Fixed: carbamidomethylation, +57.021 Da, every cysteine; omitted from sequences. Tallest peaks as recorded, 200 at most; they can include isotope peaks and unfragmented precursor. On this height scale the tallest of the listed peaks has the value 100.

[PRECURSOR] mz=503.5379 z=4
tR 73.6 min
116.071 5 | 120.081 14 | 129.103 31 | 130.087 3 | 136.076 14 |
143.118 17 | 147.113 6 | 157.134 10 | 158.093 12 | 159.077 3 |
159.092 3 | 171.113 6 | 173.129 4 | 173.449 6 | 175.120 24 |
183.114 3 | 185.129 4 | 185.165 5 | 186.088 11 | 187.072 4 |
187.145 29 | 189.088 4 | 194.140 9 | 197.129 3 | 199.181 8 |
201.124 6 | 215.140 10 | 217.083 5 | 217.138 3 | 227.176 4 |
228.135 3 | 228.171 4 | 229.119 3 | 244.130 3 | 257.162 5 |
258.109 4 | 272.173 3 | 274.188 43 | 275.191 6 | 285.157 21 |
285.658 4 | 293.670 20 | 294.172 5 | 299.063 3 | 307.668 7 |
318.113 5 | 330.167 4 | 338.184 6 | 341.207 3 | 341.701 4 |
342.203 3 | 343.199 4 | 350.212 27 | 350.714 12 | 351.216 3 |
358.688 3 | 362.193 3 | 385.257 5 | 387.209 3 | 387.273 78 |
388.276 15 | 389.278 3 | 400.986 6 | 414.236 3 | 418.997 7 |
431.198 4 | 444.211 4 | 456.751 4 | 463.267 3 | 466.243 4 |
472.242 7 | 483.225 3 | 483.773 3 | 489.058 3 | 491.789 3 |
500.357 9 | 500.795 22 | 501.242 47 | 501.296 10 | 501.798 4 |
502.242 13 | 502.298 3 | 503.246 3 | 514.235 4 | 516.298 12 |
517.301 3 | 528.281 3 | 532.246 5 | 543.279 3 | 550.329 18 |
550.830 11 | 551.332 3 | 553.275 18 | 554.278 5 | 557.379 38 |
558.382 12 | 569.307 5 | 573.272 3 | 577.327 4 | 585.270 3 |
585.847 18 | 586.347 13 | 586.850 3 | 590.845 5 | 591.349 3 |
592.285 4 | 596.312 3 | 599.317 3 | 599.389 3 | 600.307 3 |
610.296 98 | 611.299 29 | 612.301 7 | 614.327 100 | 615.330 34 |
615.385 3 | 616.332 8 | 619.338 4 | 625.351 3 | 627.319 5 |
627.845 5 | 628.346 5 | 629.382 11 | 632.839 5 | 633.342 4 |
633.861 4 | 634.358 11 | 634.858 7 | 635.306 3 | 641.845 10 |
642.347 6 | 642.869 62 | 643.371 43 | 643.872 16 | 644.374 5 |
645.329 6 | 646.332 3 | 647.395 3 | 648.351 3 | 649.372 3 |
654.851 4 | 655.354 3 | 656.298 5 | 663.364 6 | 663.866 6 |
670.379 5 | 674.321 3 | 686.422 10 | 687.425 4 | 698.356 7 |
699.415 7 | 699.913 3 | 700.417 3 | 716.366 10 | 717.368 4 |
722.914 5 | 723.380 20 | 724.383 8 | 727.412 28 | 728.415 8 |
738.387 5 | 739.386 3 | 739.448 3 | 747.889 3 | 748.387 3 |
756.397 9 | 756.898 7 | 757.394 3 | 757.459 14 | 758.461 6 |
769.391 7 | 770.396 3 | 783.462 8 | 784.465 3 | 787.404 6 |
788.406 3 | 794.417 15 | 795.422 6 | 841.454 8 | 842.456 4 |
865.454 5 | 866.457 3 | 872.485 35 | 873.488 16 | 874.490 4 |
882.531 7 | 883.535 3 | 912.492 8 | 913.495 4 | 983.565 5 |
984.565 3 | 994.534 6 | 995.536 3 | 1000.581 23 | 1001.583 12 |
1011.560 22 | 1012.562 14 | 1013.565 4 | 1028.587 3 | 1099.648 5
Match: GTRADLLNAVKDAEGLIVR, firm
Mods: none; Precursor error: +0.2 ppm; Explained intensity: 61%; Precursor neutral mass: 2010.122 Da
Fragment matches: b6 = 614.327, y3 = 387.273, y12++ = 642.869, b5 = 501.242, y12++ 13C = 643.371, y2 = 274.188, y5 = 557.379, y8 = 872.485, b6 13C = 615.330, b7 = 727.412, y1 = 175.120, y9 = 1000.581, b10 = 1011.560, y9++ = 500.795, internal NAV = 285.157, y10++ = 550.329, y11++ = 585.847, internal AV-CO = 143.118, y8 13C = 873.488, y12++ 13C2 = 643.872, y3 13C = 388.276, y7 = 757.459, b10 13C = 1012.562, b5 13C = 502.242, y11++ 13C = 586.347, y9 13C = 1001.583, y5 13C = 558.382, b3++ = 158.093, y12-NH3++ = 634.358, internal NA = 186.088, y10++ 13C = 550.830, y9++ 13C = 501.296, y6 = 686.422, b15++ = 756.397, y4 = 500.357, y3++ = 194.140, b7 13C = 728.415, b8 = 841.454, internal LL-CO = 199.181, b6 13C2 = 616.332, b9 = 912.492, y13++ = 699.415, b15++ 13C = 756.898, y12-NH3++ 13C = 634.858, b6++ = 307.668, b13++ = 663.364, internal AV = 171.113, y7 13C = 758.461, internal DL-CO = 201.124, b10-NH3 = 994.534, b13++ 13C = 663.866, y2 13C = 275.191, a10 = 983.565, y12++ 13C3 = 644.374, b12++ = 627.845, y2-NH3 = 257.162, b12++ 13C = 628.346, y10 = 1099.648, b9 13C = 913.495, internal VK = 228.171, y6 13C = 687.425, b12-NH3++ = 619.338, b8 13C = 842.456, y8 13C2 = 874.490, internal AEG = 258.109, y9++ 13C2 = 501.798, internal KDAE = 444.211, internal AD = 187.072, b13-NH3++ = 654.851, y12-H2O++ = 633.861, internal VKD = 343.199, internal LL = 227.176, b9++ = 456.751, b10 13C2 = 1013.565, y11++ 13C2 = 586.850, y7-H2O = 739.448, internal LN = 228.135, y9-H2O++ = 491.789, y3 13C2 = 389.278, b13-NH3++ 13C = 655.354, b2 = 159.077, b10-NH3 13C = 995.536, y9++ 13C3 = 502.298, internal KD = 244.130, y13++ 13C2 = 700.417, y10++ 13C2 = 551.332, b6-H2O = 596.312, b15++ 13C2 = 757.394, b15-NH3++ 13C = 748.387, internal DL = 229.119, b5 13C2 = 503.246, b15-NH3++ = 747.889, internal DLL = 342.203, y13++ 13C = 699.913, internal AVKD = 414.236, a10 13C = 984.565

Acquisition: Conditions of this sample: organism: mouse cecal microbiota; treatment: 100% U-13C glucose labelling; medium: deoxygenated M9 medium with 0.3 g/L sodium thioglycolate; setting: anaerobic incubation. Digest: trypsin. Instrument: Orbitrap Fusion Lumos; fragmentation: HCD.